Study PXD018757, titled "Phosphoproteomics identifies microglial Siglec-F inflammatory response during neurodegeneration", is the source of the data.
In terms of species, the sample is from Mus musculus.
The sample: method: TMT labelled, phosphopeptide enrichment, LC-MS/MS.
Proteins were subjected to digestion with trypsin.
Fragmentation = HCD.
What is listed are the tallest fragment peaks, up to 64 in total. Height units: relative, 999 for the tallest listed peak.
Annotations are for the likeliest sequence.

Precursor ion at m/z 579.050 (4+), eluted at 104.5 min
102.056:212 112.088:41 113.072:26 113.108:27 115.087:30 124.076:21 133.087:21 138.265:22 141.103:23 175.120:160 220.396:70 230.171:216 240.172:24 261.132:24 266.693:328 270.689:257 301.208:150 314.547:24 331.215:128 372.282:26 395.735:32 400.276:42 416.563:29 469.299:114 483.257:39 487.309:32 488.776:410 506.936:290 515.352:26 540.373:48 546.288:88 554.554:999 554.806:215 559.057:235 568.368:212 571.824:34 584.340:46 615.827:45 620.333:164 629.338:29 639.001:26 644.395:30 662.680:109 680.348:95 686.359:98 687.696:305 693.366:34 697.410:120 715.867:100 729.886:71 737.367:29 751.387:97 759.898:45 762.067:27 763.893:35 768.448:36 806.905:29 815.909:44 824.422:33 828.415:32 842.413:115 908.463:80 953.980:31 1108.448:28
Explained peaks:
102.056: E immonium
112.088: R-NH3 immonium
175.120: y1
230.171: intact tag
266.693: y2 2+
301.208: b1
331.215: y3 2+
372.282: a2
395.735: y4 2+
400.276: b2
416.563: y7 3+
469.299: b3-H3PO4
483.257: y9 3+
487.309: int EK(+229.16)
488.776: y5 2+
506.936: y10 3+
515.352: y2-NH3
546.288: y6 2+
554.554: parent-H3PO4 4+
554.806: parent-H3PO4 4+ isotope
568.368: b4-H3PO4
615.827: y7-NH3 2+
620.333: b10-H3PO4 2+
644.395: y3-NH3
680.348: y8-NH3 2+
697.410: b5-H3PO4
715.867: y9-NH3 2+
751.387: y10-NH3 2+
759.898: y10 2+
768.448: b6-H3PO4
815.909: y11-NH3 2+
824.422: y11 2+
842.413: b13-H3PO4 2+
908.463: y13-H3PO4 2+
Match: (+229.16)-AVS(+79.97)VEAAERDWEEK(+229.16)R
ID confidence: 0.99
Modified residues: a TMT 6/10/11-plex tag on the N-terminus, phosphorylation on S3 and a TMT 6/10/11-plex tag on K14 | Molecular formula: C91[13C]8H160N25[15N]2O34P | Calculated mass: 2312.1568 Da | Explained intensity: 73% | Bonds covered: 12 of 14 | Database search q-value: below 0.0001 | Source protein: SRC kinase signaling inhibitor 1 (Srcin1, Q9QWI6) | Position in protein: 972-986 | Organism: Mus musculus